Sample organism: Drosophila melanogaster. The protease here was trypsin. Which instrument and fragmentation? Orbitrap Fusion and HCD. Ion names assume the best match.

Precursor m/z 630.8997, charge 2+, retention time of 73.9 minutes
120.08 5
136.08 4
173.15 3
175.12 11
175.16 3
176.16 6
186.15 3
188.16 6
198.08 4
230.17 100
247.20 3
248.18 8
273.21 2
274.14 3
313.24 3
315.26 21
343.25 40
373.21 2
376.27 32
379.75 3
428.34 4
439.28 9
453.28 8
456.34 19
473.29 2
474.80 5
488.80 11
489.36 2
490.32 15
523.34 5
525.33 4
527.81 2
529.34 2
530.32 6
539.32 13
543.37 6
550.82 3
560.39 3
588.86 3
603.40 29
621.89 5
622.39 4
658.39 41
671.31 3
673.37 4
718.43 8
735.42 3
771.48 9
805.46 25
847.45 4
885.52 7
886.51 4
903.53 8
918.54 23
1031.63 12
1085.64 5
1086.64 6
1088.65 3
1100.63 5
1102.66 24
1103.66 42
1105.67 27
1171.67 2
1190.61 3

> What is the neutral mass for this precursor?
(m/z − 1.00728) × 2 = 1259.785 Da.

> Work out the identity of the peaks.
376.27  y1
490.32  y2
603.40  y3
718.43  y4
805.46  y5
918.54  y6
343.25  b1
456.34  b2
543.37  b3
658.39  b4
771.48  b5
885.52  b6
473.29  y2-NH3
315.26  a1
428.34  a2
621.89  p-H2O^2
622.39  p-NH3^2
230.17  tag ion

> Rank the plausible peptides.
[+229.1629]-LLSDLNK[+229.1629]
Match probability: 99%
Lower-ranked matches: none

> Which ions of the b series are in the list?
b1, b2, b3, b4, b5 and b6.

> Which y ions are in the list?
y1, y2, y3, y4, y5 and y6.